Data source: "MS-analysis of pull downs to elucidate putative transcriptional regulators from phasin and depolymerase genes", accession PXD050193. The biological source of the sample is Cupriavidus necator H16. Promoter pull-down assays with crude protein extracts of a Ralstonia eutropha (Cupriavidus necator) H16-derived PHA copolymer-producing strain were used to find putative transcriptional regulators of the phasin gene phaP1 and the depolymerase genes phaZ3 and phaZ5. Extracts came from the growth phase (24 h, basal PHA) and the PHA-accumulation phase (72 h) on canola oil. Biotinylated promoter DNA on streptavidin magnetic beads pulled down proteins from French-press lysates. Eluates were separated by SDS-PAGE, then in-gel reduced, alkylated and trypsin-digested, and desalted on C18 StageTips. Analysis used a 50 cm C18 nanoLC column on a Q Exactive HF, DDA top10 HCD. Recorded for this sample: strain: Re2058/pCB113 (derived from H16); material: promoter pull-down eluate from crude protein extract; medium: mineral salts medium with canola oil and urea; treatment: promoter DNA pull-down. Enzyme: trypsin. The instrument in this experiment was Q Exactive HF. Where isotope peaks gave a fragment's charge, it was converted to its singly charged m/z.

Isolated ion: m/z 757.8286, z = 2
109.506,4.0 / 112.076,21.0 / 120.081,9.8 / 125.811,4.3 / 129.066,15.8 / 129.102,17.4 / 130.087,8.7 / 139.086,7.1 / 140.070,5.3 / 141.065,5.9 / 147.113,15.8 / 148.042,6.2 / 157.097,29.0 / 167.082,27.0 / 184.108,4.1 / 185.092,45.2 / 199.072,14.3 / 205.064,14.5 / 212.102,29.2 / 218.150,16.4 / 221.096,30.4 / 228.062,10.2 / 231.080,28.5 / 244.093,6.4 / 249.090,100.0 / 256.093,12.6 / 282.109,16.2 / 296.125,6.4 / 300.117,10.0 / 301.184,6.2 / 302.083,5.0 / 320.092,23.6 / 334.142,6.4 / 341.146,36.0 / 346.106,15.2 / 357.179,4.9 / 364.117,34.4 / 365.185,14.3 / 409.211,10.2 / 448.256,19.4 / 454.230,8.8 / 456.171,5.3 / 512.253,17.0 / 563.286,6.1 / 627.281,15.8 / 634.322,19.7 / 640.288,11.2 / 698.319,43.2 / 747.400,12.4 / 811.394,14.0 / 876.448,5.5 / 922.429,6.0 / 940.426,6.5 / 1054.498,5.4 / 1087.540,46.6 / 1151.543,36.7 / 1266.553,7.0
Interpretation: M[+15.9949]TDPNEIADFM[+15.9949]AK
Posterior probability: 99%
Alternatives: none found
Formula: C63H99N15O24S2; Monoisotopic mass: 1513.6429 Da; Error: -0.2 ppm; Matched intensity: 73%; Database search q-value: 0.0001; Source protein: Thiol:disulfide interchange protein (H16_A0161, Q0KFA8); Location: 125-137; Neutral mass: 1513.643 Da; Order not shown by the fragments: M1-T2, N5-E6
Marked peaks:
y1 +K 147.11
y2 +A 218.15
y3 +M[+15.9949] 365.19
y4 +F 512.25
y5 +D 627.28
y6 +A 698.32
y7 +I 811.39
y9 +NE 1054.50
y10 +P 1151.54
y11 +D 1266.55
b2 +M[+15.9949]T 249.09
b3 +D 364.12
y1-H2O 129.10
y1-NH3 130.09
y4-CH4SO 448.26
y5-CH4SO 563.29
y6-CH4SO 634.32
y6-NH3^2 341.15
y7-CH4SO 747.40
y8-CH4SO 876.45
y8-H2O 922.43
y10-CH4SO 1087.54
b2-CH4SO 185.09
b2-H2O 231.08
b3-CH4SO 300.12
b3-H2O 346.11
a2 221.10
int PN-CO 184.11
int PN 212.10
int NE 244.09
int ADF 334.14
int NEI 357.18
int PNEI 454.23
int DPNE 456.17
imm. F 120.08